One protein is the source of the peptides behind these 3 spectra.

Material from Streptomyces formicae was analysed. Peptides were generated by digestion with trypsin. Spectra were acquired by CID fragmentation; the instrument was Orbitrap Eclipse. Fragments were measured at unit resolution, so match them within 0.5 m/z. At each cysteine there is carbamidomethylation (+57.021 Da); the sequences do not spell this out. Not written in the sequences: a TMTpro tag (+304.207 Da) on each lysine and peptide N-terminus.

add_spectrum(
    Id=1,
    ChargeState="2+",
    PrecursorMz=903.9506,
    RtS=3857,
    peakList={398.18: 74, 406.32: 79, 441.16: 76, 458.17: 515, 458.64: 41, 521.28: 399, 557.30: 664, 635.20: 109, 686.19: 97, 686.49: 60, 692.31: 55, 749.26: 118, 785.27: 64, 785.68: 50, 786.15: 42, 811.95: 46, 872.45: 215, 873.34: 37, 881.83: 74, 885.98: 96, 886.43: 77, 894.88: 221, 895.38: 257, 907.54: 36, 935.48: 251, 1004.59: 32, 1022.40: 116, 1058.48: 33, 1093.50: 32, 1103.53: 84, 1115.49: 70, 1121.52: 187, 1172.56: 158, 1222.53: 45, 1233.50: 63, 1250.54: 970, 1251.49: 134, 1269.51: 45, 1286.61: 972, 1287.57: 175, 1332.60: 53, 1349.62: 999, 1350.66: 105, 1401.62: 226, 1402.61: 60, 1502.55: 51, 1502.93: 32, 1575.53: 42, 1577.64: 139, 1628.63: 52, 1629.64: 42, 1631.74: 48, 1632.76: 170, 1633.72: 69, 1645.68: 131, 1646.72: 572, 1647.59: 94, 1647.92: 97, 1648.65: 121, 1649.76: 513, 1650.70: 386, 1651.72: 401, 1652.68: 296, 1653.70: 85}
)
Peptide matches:
- TDNGGWSVEVPGER 99%
Ion assignments:
mz,ion
1349.62,b10
1286.61,y12
1250.54,b9
557.30,y5
458.17,y4
521.28,b2
935.48,b6
1401.62,y13
894.88,prec-H2O^2+
872.45,y8
1121.52,b8
1287.57,y12 isotope
1632.76,b13
1172.56,y11
1251.49,b9 isotope
749.26,b5
1022.40,b7
635.20,b3
1350.66,b10 isotope
686.19,y6
1103.53,b8-H2O
406.32,b1
441.16,y4-NH3
1115.49,y10
1633.72,b13 isotope
785.27,y7
1233.50,b9-NH3
1402.61,y13 isotope
692.31,b4
1332.60,b10-NH3
1222.53,a9
1269.51,y12-NH3
873.34,y8 isotope
907.54,a6
1058.48,y9
1093.50,a8
1004.59,b7-H2O

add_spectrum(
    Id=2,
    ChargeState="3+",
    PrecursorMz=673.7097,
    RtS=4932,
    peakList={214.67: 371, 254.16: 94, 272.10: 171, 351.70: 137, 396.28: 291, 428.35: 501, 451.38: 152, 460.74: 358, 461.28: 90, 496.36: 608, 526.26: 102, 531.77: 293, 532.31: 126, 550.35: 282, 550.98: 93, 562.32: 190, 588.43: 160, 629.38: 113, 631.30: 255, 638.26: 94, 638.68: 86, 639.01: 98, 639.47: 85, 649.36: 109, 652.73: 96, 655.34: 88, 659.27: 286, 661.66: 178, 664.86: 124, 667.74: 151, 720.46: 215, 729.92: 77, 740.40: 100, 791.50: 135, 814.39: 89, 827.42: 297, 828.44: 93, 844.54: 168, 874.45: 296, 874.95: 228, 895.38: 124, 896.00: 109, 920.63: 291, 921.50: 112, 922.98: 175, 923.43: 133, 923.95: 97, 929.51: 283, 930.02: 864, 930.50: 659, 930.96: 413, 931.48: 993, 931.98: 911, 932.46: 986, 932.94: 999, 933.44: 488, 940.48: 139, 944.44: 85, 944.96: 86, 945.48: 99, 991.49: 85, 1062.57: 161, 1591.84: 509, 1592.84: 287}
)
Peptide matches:
- SGISAAEAALSTLDRPR 99%
Ion assignments:
mz,ion
496.36,b8^2+
1591.84,b14
428.35,y3
214.67,y3^2+
827.42,y7-NH3
874.45,b15^2+
531.77,b9^2+
920.63,b7
1592.84,b14 isotope
550.35,y10^2+
720.46,b5
562.32,b3
922.98,b16^2+
272.10,y2
844.54,y7
1062.57,b9
588.43,b10^2+
667.74,prec-H2O^3+
791.50,b6
921.50,b7 isotope
649.36,b4
526.26,y4-NH3
740.40,y6-NH3
254.16,y2-H2O
828.44,y7-NH3 isotope
814.39,y16^2+
991.49,b8

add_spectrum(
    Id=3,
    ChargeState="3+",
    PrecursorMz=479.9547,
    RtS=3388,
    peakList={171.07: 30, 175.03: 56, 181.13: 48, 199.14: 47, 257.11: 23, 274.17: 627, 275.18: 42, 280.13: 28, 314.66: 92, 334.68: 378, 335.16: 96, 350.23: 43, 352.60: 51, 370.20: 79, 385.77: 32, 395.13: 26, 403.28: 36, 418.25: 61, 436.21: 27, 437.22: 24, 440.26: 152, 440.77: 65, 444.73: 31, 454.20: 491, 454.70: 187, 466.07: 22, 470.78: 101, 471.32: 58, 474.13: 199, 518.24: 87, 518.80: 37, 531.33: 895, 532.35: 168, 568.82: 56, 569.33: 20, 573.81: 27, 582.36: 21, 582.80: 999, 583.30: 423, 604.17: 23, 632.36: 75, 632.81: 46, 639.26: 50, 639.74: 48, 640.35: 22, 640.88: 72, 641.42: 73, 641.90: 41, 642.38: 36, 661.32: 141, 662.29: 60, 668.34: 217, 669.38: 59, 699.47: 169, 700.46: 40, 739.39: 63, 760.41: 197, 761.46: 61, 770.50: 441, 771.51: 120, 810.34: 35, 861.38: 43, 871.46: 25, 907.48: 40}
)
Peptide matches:
- LLPAAHGAEVR 99%
Ion assignments:
mz,ion
582.80,b9^2+
531.33,b2 or y5
274.17,y2
454.20,y9^2+ or b6^2+
770.50,b5
334.68,y6^2+
668.34,y6
699.47,b4
771.51,b5 isotope
314.66,b3^2+
518.24,b8^2+
370.20,y7^2+
632.36,b10^2+
739.39,y7
418.25,b1
669.38,y6 isotope
175.03,y1
700.46,b4 isotope
403.28,y3
810.34,y8
385.77,b5^2+

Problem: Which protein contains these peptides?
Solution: Phytoene desaturase, pro-zeta-carotene producing (KY5_7135, A0A291QL15).

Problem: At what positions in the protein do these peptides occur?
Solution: TDNGGWSVEVPGER (262-275), LLPAAHGAEVR (384-394), SGISAAEAALSTLDRPR (447-463).

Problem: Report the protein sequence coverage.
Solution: Coverage = 42/474 residues = 9%.